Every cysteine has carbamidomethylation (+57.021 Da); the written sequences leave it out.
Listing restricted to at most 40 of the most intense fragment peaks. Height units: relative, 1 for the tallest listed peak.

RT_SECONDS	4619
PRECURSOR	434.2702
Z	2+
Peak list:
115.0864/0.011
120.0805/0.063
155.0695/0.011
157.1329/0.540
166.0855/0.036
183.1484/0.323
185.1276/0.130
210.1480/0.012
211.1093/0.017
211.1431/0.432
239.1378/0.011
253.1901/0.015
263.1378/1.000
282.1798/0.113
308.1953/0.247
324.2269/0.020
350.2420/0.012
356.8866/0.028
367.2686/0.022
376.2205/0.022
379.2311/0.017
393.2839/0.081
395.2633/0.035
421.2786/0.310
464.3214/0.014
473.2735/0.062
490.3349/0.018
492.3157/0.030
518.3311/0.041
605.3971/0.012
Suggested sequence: ALPIPLPF
Estimated probability: 99%
Competing matches: none found
Mods: none; Monoisotopic mass: 866.5266 Da; Precursor mass error: -0.8 ppm; Cleavages seen: 6 of 7; Peptide ends: one end was not made by the enzyme; Residues the ladder does not order: A1-L2
Ion assignments: 166.0855 is y1, 263.1378 is y2, 376.2205 is y3, 473.2735 is y4, 185.1276 is b2, 282.1798 is b3, 395.2633 is b4, 492.3157 is b5, 605.3971 is b6, 157.1329 is a2, 367.2686 is a4, 464.3214 is a5, 183.1484 is internal LP-CO, 211.1431 is internal LP, 308.1953 is internal PIP, 324.2269 is internal LPI, 421.2786 is internal LPIP, 518.3311 is internal PIPLP, 120.0805 is imm(F)

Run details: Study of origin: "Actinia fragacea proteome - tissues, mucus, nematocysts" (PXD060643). The biological source of the sample is Actinia fragacea. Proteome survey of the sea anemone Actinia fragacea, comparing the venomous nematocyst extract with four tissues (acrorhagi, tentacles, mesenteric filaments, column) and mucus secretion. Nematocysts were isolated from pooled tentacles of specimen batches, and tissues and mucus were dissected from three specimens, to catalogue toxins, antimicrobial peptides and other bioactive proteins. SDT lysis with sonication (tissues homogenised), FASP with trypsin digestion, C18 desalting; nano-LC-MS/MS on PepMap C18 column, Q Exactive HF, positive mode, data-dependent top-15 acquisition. Sample details: extract: SDT buffer protein extract, trypsin digest. The sample was digested using trypsin. Acquisition details: instrument Q Exactive HF, fragmentation HCD.